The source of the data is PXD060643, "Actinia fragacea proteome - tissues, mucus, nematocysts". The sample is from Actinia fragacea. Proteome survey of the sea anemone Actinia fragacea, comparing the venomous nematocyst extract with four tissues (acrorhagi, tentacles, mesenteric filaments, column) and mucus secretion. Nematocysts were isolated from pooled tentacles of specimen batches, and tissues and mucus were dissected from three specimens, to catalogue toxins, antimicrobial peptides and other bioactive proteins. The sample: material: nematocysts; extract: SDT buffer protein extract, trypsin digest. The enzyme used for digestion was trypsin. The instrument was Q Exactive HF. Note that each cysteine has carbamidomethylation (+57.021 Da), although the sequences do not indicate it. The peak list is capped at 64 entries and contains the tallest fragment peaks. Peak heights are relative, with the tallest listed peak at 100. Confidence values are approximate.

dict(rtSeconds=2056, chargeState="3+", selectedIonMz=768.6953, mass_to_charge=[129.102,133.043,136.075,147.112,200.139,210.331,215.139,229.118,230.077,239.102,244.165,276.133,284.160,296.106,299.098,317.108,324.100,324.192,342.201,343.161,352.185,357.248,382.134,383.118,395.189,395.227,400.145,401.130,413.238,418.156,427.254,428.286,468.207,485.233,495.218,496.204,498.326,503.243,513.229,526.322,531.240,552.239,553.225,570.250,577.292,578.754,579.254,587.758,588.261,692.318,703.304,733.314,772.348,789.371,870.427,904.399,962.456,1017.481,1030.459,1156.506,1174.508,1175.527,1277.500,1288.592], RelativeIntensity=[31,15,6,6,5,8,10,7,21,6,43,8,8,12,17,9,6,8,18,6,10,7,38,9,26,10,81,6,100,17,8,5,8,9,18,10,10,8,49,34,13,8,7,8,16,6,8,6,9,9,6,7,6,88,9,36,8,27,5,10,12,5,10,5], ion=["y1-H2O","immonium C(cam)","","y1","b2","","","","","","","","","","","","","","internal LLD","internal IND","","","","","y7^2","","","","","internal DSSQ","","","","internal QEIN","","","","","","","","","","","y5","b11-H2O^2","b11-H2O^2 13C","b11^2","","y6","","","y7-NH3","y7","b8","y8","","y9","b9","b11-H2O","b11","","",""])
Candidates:
1. AKQEINDACGSLLDPDSSQQK (99%)
Mods: only the fixed ones
Chemical formula: C93H154N28O38S
Mass error: -2.6 ppm
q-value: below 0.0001
Measured neutral mass: 2303.064 Da
Residues the ladder does not order: A1-K2, Q3-A8, G10-S11, S17-Q20